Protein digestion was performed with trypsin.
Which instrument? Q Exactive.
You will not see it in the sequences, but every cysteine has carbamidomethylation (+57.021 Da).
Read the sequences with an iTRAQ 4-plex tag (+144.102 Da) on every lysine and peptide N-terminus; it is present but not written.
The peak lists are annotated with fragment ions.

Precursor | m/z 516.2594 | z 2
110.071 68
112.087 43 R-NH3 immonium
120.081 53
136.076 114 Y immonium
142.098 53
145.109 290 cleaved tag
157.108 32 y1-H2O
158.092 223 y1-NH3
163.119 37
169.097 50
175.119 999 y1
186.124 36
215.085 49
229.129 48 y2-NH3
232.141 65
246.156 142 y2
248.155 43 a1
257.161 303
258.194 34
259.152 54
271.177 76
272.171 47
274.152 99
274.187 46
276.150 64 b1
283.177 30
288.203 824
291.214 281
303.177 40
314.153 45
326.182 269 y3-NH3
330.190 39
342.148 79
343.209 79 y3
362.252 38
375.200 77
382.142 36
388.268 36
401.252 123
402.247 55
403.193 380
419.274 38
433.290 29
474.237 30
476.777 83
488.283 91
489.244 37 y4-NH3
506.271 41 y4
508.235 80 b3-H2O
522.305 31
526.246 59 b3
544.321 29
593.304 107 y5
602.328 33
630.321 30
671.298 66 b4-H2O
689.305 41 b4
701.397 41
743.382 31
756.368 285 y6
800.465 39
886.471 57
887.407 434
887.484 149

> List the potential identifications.
MYSYPAR (prob. 99%)